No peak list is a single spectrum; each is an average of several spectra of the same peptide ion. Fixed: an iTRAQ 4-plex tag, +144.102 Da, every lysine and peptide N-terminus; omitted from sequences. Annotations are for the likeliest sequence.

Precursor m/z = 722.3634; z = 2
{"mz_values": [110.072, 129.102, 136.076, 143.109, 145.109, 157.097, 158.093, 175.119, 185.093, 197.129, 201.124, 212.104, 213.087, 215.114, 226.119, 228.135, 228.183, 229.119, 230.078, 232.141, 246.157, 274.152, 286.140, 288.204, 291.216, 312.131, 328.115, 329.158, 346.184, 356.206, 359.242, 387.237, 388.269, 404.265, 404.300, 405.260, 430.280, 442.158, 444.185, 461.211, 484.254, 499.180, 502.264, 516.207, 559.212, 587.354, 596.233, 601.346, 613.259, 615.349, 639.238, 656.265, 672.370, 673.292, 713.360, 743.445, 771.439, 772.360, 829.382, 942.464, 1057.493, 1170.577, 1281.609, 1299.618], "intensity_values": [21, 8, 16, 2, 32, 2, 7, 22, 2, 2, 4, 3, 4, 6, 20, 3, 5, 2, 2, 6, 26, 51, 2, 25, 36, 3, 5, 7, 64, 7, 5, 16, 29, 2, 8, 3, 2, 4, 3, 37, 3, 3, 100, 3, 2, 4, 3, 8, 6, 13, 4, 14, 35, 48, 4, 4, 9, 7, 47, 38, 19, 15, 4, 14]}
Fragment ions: 175.119 [y1 +R] | 232.141 [y2 +G] | 346.184 [y3 +N] | 461.211 [y4 +D] | 673.292 [y6 +PD] | 772.360 [y7 +V] | 829.382 [y8 +G] | 942.464 [y9 +I] | 1057.493 [y10 +D] | 1170.577 [y11 +I] | 274.152 [b1 +E] | 387.237 [b2 +I] | 502.264 [b3 +D] | 615.349 [b4 +I] | 672.370 [b5 +G] | 771.439 [b6 +V] | 158.093 [y1-NH3] | 215.114 [y2-NH3] | 329.158 [y3-NH3] | 444.185 [y4-NH3] | 559.212 [y5-NH3] | 656.265 [y6-NH3] | 484.254 [b3-H2O] | 246.157 [a1] | 359.242 [a2] | 587.354 [a4] | 743.445 [a6] | 713.360 [precursor-H2O++] | 129.102 [internal-GV-CO] | 157.097 [internal-GV] | 185.093 [internal-PD-CO] | 197.129 [internal-VP] | 201.124 [internal-ID-CO] | 213.087 [internal-PD] | 229.119 [internal-ID] | 230.078 [internal-DN] | 286.140 [internal-DIG] | 328.115 [internal-PDD] | 442.158 [internal-PDDN] | 499.180 [internal-PDDNG] | 145.109 [intact tag]
Proposed peptide: EIDIGVPDDNGR (very high, 99%)
Modified residues: only the fixed ones; Calculated monoisotopic mass: 1442.7123 Da; Matched intensity: 75%

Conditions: In terms of species, the sample is from Plasmodium falciparum. Fragmented by HCD.